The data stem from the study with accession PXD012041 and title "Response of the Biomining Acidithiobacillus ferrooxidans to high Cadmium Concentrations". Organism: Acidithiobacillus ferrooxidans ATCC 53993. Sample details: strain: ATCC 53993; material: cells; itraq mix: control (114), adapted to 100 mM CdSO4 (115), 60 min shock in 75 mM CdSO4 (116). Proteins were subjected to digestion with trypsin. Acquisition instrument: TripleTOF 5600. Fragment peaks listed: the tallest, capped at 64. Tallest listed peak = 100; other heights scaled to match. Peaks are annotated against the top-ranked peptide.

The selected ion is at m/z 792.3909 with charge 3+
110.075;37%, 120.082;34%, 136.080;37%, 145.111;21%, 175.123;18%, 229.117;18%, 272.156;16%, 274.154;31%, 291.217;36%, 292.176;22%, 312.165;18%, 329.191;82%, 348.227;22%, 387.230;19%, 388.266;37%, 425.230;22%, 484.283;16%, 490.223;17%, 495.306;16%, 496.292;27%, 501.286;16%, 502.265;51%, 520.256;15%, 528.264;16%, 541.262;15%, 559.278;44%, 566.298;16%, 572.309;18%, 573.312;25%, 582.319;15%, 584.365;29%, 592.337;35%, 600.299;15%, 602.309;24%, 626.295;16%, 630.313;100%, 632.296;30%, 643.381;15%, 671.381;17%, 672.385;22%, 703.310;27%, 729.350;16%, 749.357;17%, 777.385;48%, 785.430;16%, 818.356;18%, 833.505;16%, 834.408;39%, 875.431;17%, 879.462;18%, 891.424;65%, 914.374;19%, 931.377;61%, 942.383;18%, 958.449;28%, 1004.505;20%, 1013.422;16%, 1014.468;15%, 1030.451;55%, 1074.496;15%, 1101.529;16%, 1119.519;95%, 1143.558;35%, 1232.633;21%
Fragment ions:
120.082 → imm. F
274.154 → b1
312.165 → y3-NH3
329.191 → y3
387.230 → b2
502.265 → b3
541.262 → b4-H2O
559.278 → b4
630.313 → b5
703.310 → y7
777.385 → b6
834.408 → b7
891.424 → b8
914.374 → y9-NH3
1004.505 → b9
1013.422 → y10-NH3
1030.451 → y10
1101.529 → b10-H2O
1119.519 → b10
1143.558 → y11
1232.633 → b11
Candidates, best first:
  (+144.10)-EIDGAFGGLDILVNNAGMDGPR - 99%
Elemental formula: C99[13C]3H163N28[15N]O34S | Calculated mass: 2374.1709 Da | Precursor error: -8.4 ppm | Bonds covered: 14 of 21 | Source protein: SDR family NAD(P)-dependent oxidoreductase (DN052_00175, A0A2W1K4D3) | Taxon: Acidithiobacillus ferrooxidans | Order taken from the database: V13-N15, A16-D19, G20-R22